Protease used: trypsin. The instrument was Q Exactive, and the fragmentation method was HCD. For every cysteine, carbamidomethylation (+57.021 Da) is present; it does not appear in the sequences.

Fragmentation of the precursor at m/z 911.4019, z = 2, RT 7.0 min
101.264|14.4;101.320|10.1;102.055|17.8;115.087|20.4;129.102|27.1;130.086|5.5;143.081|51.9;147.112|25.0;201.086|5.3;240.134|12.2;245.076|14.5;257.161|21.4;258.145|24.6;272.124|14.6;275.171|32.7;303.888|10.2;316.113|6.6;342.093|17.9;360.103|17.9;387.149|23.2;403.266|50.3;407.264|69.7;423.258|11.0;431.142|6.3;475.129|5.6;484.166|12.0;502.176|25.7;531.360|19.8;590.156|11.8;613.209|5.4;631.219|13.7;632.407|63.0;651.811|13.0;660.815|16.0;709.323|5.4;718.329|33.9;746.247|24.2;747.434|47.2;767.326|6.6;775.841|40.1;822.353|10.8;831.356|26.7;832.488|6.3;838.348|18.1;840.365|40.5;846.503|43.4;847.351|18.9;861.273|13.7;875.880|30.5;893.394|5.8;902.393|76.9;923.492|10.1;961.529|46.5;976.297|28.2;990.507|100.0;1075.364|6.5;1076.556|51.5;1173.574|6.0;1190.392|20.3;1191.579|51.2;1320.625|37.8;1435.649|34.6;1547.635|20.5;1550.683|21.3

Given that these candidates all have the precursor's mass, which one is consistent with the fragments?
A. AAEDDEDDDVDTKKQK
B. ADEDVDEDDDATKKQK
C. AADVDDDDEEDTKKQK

A, which is AAEDDEDDDVDTKKQK.

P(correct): 99%
Assignments: 147.112 is y1 | 275.171 is y2 | 403.266 is y3 | 531.360 is y4 | 632.407 is y5 | 747.434 is y6 | 846.503 is y7 | 961.529 is y8 | 1076.556 is y9 | 1191.579 is y10 | 1320.625 is y11 | 660.815 is y11^2+ | 1435.649 is y12 | 718.329 is y12^2+ | 1550.683 is y13 | 775.841 is y13^2+ | 840.365 is y14^2+ | 875.880 is y15^2+ | 143.081 is b2 | 272.124 is b3 | 387.149 is b4 | 502.176 is b5 | 631.219 is b6 | 746.247 is b7 | 861.273 is b8 | 976.297 is b9 | 1075.364 is b10 | 1190.392 is b11 | 1547.635 is b14 | 838.348 is b15^2+ | 129.102 is y1-H2O | 130.086 is y1-NH3 | 257.161 is y2-H2O | 258.145 is y2-NH3 | 1173.574 is y10-H2O | 651.811 is y11-H2O^2+ | 709.323 is y12-H2O^2+ | 767.326 is y13-NH3^2+ | 831.356 is y14-H2O^2+ | 484.166 is b5-H2O | 613.209 is b6-H2O | 115.087 is a2 | 902.393 is prec-H2O^2+ | 201.086 is int(AE) | 245.076 is int(ED) | 316.113 is int(AED) | 342.093 is int(EDD-H2O) | 360.103 is int(EDD) | 431.142 is int(AEDD) | 475.129 is int(DDED) | 102.055 is imm E